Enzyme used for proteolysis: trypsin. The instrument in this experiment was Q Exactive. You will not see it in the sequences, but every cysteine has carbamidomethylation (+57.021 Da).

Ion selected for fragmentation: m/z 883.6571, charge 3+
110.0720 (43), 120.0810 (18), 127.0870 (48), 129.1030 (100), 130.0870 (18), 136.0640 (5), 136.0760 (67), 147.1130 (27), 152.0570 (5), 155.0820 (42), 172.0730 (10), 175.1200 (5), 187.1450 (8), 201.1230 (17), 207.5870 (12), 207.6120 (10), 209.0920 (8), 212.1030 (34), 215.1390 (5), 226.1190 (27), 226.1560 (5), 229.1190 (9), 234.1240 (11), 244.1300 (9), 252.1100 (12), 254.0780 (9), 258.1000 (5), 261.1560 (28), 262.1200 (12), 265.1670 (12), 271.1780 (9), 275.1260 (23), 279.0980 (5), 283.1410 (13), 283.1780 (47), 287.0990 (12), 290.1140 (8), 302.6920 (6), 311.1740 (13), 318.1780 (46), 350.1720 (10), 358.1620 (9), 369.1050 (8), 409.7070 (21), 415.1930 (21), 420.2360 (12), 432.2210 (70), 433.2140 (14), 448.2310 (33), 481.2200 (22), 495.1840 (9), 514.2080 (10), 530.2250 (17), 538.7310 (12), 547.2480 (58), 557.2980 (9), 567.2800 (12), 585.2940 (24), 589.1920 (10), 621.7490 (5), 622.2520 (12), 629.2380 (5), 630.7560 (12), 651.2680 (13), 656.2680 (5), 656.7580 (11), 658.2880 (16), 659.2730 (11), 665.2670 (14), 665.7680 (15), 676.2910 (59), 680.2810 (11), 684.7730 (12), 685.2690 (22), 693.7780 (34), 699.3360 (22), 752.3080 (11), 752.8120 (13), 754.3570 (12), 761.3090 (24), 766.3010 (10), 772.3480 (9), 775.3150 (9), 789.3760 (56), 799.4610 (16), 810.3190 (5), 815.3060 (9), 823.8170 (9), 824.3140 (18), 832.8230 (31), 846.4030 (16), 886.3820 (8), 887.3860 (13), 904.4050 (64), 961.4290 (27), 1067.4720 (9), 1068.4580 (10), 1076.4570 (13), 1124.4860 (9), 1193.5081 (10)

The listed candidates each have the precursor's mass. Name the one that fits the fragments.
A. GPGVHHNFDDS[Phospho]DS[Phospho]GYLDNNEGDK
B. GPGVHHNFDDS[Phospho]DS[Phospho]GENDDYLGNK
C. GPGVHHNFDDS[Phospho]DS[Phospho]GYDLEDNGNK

C
Counting the matched b and y ions gives 17 for A, 17 for B and 22 for C.

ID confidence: 0.99
Annotation:
ion	m/z
imm. H	110.0720
imm. F	120.0810
a2+	127.0870
y1-H2O+	129.1030
y1-NH3+	130.0870
imm. Y	136.0760
y1+	147.1130
b2+	155.0820
internal NG	172.0730
internal DL-CO	201.1230
b3+	212.1030
internal DL	229.1190
internal NF-CO	234.1240
y2-NH3+	244.1300
internal HN	252.1100
y2+	261.1560
internal NF	262.1200
internal HH	275.1260
internal YD	279.0980
a4+	283.1780
internal DNG	287.0990
b4+	311.1740
y3+	318.1780
b7++	350.1720
internal DLE	358.1620
y4-NH3+	415.1930
a5+	420.2360
y4+	432.2210
b5+	448.2310
b9++	481.2200
internal HNFD	514.2080
y5-NH3+	530.2250
b10++	538.7310
y5+	547.2480
a6+	557.2980
b6-H2O+	567.2800
b6+	585.2940
b12-H3PO4++	630.7560
y6+	676.2910
b7+	699.3360
y7-NH3+	772.3480
y7+	789.3760
b8+	846.4030
y8+	904.4050
b9+	961.4290
y9+	1067.4720
b10+	1076.4570
y10+	1124.4860
y11-H3PO4+	1193.5081